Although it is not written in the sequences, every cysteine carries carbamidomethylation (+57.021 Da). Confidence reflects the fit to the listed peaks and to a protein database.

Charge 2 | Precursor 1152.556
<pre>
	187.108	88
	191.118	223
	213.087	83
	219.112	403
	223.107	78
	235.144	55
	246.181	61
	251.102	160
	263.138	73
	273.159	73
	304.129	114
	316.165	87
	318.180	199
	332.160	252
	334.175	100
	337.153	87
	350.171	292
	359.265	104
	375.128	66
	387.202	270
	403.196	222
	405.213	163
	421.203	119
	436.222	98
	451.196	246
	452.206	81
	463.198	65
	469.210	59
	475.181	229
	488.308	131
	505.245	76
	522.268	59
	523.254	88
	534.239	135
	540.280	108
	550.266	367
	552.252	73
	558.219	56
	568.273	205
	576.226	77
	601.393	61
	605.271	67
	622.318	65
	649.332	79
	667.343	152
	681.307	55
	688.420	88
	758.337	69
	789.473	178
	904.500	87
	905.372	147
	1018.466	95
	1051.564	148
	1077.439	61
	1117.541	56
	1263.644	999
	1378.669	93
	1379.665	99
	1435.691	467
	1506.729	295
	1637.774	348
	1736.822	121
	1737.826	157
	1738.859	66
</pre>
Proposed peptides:
#1 AFVSYVMAGDPDFDTSLELVK, 0.99
Explained intensity: 75%
Organism: Ruegeria pomeroyi
Measured neutral mass: 2303.097 Da
Order taken from the database: A1-F2, P11-D12, V20-K21
Ions assigned: 187.108 = int. VS, 191.118 = a2, 213.087 = int. DP, 219.112 = b2, 223.107 = int. SY-CO, 235.144 = int. YV-CO, 246.181 = y2, 251.102 = int. SY, 263.138 = int. YV, 316.165 = int. FVS-H2O, 318.180 = b3, 332.160 = int. VSY-H2O, 334.175 = int. FVS, 350.171 = int. VSY, 359.265 = y3, 387.202 = b4-H2O, 405.213 = b4, 475.181 = int. DPDF, 488.308 = y4, 540.280 = a5, 550.266 = b5-H2O, 568.273 = b5, 576.226 = int. PDFDT, 601.393 = y5, 649.332 = b6-H2O, 667.343 = b6, 688.420 = y6, 789.473 = y7, 904.500 = y8, 1051.564 = y9, 1263.644 = y11, 1378.669 = y12, 1379.665 = y12 isotope, 1435.691 = y13, 1506.729 = y14, 1637.774 = y15, 1736.822 = y16, 1737.826 = y16 isotope

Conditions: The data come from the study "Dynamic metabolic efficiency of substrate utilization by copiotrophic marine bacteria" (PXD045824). Species listed for the study: Alteromonas macleodii and Ruegeria pomeroyi DSS-3. Experimental condition: strain: DSS-3; material: cells; medium: acetate. Digestion was done with trypsin. Instrument = Orbitrap Fusion.